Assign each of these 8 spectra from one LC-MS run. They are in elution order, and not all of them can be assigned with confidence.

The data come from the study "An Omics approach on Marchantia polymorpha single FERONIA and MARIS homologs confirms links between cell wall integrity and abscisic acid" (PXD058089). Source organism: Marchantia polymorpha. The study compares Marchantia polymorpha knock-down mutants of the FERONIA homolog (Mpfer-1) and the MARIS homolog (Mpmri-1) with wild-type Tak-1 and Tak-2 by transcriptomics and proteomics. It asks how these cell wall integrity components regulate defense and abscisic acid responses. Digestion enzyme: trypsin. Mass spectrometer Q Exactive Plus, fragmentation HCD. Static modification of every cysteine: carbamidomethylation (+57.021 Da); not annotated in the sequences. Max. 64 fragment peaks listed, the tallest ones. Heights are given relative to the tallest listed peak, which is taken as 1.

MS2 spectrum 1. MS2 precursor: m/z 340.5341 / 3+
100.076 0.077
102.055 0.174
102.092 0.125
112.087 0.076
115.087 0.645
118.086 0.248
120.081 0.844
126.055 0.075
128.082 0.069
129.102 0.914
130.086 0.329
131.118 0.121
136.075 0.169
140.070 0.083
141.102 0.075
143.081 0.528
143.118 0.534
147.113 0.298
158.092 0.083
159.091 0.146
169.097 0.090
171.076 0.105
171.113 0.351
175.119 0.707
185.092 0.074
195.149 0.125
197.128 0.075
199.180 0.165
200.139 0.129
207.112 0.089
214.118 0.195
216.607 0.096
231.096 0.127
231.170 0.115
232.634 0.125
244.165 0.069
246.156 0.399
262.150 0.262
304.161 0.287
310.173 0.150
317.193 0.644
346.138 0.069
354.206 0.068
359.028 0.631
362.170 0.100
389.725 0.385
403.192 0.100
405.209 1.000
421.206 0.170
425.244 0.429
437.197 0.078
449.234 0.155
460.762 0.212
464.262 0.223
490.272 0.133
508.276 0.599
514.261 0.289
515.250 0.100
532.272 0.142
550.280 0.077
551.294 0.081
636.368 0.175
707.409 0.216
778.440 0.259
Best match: VAAAAKPTYK, very strong, 99%
Source protein: UDP-glucose 4,6-dehydratase (AXG93_4666s1170, A0A176W4M3); Protein's organism: Marchantia polymorpha
Peak labels:
| m/z | ion |
|---|---|
| 129.102 | y1-H2O |
| 130.086 | y1-NH3 |
| 136.075 | Imm-Y |
| 143.118 | a2 |
| 147.113 | y1 |
| 171.113 | b2 |
| 214.118 | AAA internal |
| 310.173 | y2 |
| 354.206 | y6²⁺ |
| 362.170 | PTY internal |
| 389.725 | y7²⁺ |
| 425.244 | y8²⁺ |
| 460.762 | y9²⁺ |
| 508.276 | y4 |
| 636.368 | y5 |
| 707.409 | y6 |
| 778.440 | y7 |

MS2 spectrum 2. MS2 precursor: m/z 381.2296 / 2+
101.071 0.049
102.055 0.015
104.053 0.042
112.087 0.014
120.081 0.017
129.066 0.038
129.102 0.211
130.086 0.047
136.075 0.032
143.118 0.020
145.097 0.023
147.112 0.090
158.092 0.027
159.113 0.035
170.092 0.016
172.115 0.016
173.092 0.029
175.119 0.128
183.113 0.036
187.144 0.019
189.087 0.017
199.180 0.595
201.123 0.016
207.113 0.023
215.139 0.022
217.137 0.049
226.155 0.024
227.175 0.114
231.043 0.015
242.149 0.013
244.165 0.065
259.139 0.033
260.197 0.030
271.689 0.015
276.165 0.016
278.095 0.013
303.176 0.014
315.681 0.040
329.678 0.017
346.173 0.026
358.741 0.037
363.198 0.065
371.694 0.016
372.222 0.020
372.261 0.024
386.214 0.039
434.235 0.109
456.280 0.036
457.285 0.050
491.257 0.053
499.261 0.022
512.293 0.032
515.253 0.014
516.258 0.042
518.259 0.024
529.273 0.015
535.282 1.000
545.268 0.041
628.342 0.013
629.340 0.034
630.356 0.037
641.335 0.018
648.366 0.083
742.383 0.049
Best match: LITASTR, moderate, 75%; alternatively LLTASTR, very weak, 20%
Peak labels for the first candidate:
| m/z | ion |
|---|---|
| 112.087 | Imm-R-NH3 |
| 145.097 | TA-CO internal |
| 158.092 | y1-NH3 |
| 173.092 | TA internal |
| 175.119 | y1 |
| 187.144 | IT-CO internal |
| 189.087 | ST internal |
| 199.180 | a2 |
| 215.139 | IT internal |
| 227.175 | b2 |
| 259.139 | y2-NH3 |
| 276.165 | y2 |
| 315.681 | y6-H2O²⁺ |
| 346.173 | y3-NH3 |
| 363.198 | y3 |
| 372.222 | prec-H2O²⁺ |
| 434.235 | y4 |
| 518.259 | y5-NH3 |
| 535.282 | y5 |
| 630.356 | y6-H2O |
| 648.366 | y6 |

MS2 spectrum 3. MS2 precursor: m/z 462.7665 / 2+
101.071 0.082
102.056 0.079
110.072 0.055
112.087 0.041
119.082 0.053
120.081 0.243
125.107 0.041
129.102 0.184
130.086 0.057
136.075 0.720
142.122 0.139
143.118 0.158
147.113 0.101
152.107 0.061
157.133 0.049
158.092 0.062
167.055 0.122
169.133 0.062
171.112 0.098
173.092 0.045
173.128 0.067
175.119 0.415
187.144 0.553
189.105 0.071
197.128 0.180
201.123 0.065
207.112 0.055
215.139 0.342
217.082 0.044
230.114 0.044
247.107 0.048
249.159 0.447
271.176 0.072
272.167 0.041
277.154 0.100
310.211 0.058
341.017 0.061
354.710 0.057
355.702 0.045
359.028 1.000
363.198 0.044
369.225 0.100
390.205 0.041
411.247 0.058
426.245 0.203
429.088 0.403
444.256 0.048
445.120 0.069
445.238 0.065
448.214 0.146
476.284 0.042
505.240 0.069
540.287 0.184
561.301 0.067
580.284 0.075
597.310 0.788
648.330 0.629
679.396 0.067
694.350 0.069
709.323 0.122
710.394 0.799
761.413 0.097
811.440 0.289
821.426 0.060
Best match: LTLGNGPPR, very strong, 99%
Peak labels:
| m/z | ion |
|---|---|
| 112.087 | Imm-R-NH3 |
| 158.092 | y1-NH3 |
| 175.119 | y1 |
| 187.144 | a2 |
| 197.128 | b2-H2O |
| 215.139 | b2 |
| 310.211 | b3-H2O |
| 355.702 | y7²⁺ |
| 369.225 | y3 |
| 426.245 | y4 |
| 540.287 | y5 |
| 580.284 | y6-NH3 |
| 597.310 | y6 |
| 710.394 | y7 |
| 811.440 | y8 |

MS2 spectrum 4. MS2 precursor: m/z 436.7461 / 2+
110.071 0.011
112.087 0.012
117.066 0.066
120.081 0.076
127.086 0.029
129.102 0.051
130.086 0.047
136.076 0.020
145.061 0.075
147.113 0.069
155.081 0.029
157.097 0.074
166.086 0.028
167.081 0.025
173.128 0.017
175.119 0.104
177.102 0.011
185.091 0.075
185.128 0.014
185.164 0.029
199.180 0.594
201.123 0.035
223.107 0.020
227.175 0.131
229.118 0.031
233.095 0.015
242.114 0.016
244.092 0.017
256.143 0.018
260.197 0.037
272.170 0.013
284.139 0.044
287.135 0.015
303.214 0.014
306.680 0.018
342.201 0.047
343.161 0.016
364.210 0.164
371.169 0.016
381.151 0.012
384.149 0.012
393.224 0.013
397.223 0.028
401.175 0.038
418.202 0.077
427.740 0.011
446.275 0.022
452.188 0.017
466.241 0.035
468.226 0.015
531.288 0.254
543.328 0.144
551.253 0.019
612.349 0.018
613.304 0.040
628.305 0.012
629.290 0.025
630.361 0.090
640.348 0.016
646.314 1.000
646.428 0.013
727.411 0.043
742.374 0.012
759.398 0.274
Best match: LLDINER, very strong, 98%
Source protein: Eukaryotic translation initiation factor 3 subunit C (AXG93_1247s1120, A0A176WN22); Protein's organism: Marchantia polymorpha
Peak labels:
| m/z | ion |
|---|---|
| 112.087 | Imm-R-NH3 |
| 175.119 | y1 |
| 199.180 | a2 |
| 201.123 | LD-CO internal |
| 227.175 | b2 |
| 229.118 | LD internal |
| 244.092 | NE internal |
| 287.135 | y2-NH3 |
| 342.201 | b3 |
| 343.161 | DIN internal |
| 401.175 | y3-NH3 |
| 418.202 | y3 |
| 427.740 | prec-H2O²⁺ |
| 531.288 | y4 |
| 628.305 | y5-H2O |
| 629.290 | y5-NH3 |
| 646.314 | y5 |
| 742.374 | y6-NH3 |
| 759.398 | y6 |

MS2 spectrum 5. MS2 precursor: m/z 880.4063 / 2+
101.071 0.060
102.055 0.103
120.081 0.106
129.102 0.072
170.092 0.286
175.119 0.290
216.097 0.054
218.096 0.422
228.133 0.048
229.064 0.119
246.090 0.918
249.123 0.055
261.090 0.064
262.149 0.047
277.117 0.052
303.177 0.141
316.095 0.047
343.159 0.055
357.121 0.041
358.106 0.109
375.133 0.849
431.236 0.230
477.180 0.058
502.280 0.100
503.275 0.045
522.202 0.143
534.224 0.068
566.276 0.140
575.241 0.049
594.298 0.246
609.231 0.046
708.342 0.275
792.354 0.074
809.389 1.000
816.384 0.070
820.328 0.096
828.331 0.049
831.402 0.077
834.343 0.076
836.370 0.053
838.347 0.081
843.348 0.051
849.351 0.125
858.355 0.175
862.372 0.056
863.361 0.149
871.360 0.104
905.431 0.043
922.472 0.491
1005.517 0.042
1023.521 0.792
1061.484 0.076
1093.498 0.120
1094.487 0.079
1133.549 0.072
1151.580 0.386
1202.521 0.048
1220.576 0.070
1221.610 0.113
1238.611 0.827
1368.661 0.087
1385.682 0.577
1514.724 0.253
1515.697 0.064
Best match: NMEFSQTITNYQQR, very strong, 99%
Source protein: Uncharacterized protein (AXG93_903s1110, A0A176VZB9); Protein's organism: Marchantia polymorpha
Peak labels:
| m/z | ion |
|---|---|
| 101.071 | Imm-Q |
| 102.055 | Imm-E |
| 120.081 | Imm-F |
| 175.119 | y1 |
| 216.097 | SQ internal |
| 218.096 | a2 |
| 229.064 | b2-NH3 |
| 246.090 | b2 |
| 249.123 | EF-CO internal |
| 261.090 | ME internal |
| 277.117 | EF internal |
| 303.177 | y2 |
| 357.121 | b3-H2O |
| 358.106 | b3-NH3 |
| 375.133 | b3 |
| 431.236 | y3 |
| 522.202 | b4 |
| 594.298 | y4 |
| 609.231 | b5 |
| 708.342 | y5 |
| 809.389 | y6 |
| 820.328 | b7-H2O |
| 838.347 | b7 |
| 922.472 | y7 |
| 1005.517 | y8-H2O |
| 1023.521 | y8 |
| 1151.580 | y9 |
| 1238.611 | y10 |
| 1368.661 | y11-NH3 |
| 1385.682 | y11 |
| 1514.724 | y12 |

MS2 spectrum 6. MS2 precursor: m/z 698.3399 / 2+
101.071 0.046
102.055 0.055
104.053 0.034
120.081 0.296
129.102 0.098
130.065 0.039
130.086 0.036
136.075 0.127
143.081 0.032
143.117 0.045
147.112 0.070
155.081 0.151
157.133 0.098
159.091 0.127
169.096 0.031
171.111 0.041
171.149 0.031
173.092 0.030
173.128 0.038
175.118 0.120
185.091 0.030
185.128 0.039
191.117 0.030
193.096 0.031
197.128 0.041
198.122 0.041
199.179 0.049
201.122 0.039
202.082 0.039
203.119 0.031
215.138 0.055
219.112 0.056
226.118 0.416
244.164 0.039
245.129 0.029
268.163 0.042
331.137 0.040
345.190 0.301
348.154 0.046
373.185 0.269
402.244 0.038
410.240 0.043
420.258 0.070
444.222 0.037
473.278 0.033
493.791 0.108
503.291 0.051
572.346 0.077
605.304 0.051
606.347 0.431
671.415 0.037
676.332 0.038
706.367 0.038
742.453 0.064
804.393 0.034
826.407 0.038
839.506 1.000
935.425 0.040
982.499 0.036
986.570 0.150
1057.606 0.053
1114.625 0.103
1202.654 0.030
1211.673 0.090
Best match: AFELMQAPFGER, strong, 90%
Source protein: Uncharacterized protein (AXG93_3017s1120, A0A176WJ18); Protein's organism: Marchantia polymorpha
Peak labels:
| m/z | ion |
|---|---|
| 101.071 | Imm-Q |
| 102.055 | Imm-E |
| 104.053 | Imm-M |
| 120.081 | Imm-F |
| 175.118 | y1 |
| 191.117 | a2 |
| 219.112 | b2 |
| 348.154 | b3 |
| 605.304 | y5 |
| 676.332 | y6 |
| 804.393 | y7 |
| 935.425 | y8 |

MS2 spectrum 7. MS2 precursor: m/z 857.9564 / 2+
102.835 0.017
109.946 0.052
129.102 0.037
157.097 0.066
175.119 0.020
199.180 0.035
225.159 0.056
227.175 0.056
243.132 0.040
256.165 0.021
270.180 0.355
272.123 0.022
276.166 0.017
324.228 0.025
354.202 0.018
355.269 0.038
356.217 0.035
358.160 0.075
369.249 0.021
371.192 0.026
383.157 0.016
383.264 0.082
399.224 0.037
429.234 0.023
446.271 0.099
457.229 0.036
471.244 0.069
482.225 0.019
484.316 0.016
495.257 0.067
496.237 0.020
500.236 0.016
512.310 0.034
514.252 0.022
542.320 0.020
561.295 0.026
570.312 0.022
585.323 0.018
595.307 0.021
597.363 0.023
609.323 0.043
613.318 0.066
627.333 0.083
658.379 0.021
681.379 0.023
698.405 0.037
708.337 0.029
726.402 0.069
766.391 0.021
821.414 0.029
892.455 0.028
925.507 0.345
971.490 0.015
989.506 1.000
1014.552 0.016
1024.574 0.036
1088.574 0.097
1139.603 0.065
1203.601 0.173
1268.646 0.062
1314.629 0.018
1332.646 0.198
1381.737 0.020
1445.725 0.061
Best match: GVLLEDVPALM(ox)DGLTR, very strong, 99%
Source protein: Ferredoxin--nitrite reductase, chloroplastic (Mp_3g24720, A0AAF6B4F9); Protein's organism: Marchantia polymorpha
Peak labels:
| m/z | ion |
|---|---|
| 129.102 | a2 |
| 157.097 | b2 |
| 175.119 | y1 |
| 199.180 | LL-CO internal |
| 227.175 | LL internal |
| 243.132 | LE internal |
| 270.180 | b3 |
| 276.166 | y2 |
| 355.269 | a4 |
| 356.217 | LLE internal |
| 358.160 | LED internal |
| 383.264 | b4 |
| 446.271 | y4 |
| 457.229 | LEDV internal |
| 471.244 | LLED internal |
| 495.257 | y9²⁺ |
| 512.310 | b5 |
| 561.295 | y5 |
| 609.323 | b6-H2O |
| 627.333 | b6 |
| 698.405 | a7 |
| 708.337 | y6 |
| 726.402 | b7 |
| 821.414 | y7 |
| 892.455 | y8 |
| 925.507 | y9-CH4SO |
| 971.490 | y9-H2O |
| 989.506 | y9 |
| 1024.574 | y10-CH4SO |
| 1088.574 | y10 |
| 1139.603 | y11-CH4SO |
| 1203.601 | y11 |
| 1268.646 | y12-CH4SO |
| 1314.629 | y12-H2O |
| 1332.646 | y12 |
| 1381.737 | y13-CH4SO |
| 1445.725 | y13 |

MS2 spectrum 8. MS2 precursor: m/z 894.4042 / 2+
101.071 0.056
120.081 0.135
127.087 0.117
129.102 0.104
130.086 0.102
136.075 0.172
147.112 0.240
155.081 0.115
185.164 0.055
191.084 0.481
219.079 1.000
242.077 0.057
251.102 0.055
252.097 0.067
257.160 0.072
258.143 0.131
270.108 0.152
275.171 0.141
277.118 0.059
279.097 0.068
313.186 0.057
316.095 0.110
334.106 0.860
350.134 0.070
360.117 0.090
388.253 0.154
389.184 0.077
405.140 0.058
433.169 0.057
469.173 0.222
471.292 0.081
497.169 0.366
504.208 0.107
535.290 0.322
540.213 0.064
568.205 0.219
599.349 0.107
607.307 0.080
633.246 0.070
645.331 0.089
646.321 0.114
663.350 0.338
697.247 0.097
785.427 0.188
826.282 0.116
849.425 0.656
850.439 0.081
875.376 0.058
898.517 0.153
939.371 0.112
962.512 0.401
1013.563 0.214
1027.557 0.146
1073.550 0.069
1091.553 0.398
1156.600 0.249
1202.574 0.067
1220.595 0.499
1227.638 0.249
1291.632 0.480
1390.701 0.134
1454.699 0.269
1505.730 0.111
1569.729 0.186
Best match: M(ox)ADYAEELWQM(ox)LQK, very strong, 99%
Source protein: Ferredoxin--NADP reductase, chloroplastic (AXG93_3612s1120, A0A176WBD1); Protein's organism: Marchantia polymorpha
Peak labels:
| m/z | ion |
|---|---|
| 101.071 | Imm-Q |
| 129.102 | y1-H2O |
| 130.086 | y1-NH3 |
| 136.075 | Imm-Y |
| 147.112 | y1 |
| 155.081 | b2-CH4SO |
| 191.084 | a2 |
| 219.079 | b2 |
| 251.102 | DY-CO internal |
| 257.160 | y2-H2O |
| 258.143 | y2-NH3 |
| 270.108 | b3-CH4SO |
| 275.171 | y2 |
| 279.097 | DY internal |
| 316.095 | b3-H2O |
| 334.106 | b3 |
| 350.134 | ADY internal |
| 388.253 | y3 |
| 389.184 | QM(ox)L internal |
| 433.169 | b4-CH4SO |
| 469.173 | a4 |
| 471.292 | y4-CH4SO |
| 497.169 | b4 |
| 504.208 | b5-CH4SO |
| 535.290 | y4 |
| 540.213 | a5 |
| 568.205 | b5 |
| 599.349 | y5-CH4SO |
| 633.246 | b6-CH4SO |
| 646.321 | y10²⁺ |
| 663.350 | y5 |
| 697.247 | b6 |
| 785.427 | y6-CH4SO |
| 849.425 | y6 |
| 875.376 | b8-CH4SO |
| 898.517 | y7-CH4SO |
| 939.371 | b8 |
| 962.512 | y7 |
| 1027.557 | y8-CH4SO |
| 1073.550 | y8-H2O |
| 1091.553 | y8 |
| 1156.600 | y9-CH4SO |
| 1202.574 | y9-H2O |
| 1220.595 | y9 |
| 1227.638 | y10-CH4SO |
| 1291.632 | y10 |
| 1390.701 | y11-CH4SO |
| 1454.699 | y11 |
| 1505.730 | y12-CH4SO |
| 1569.729 | y12 |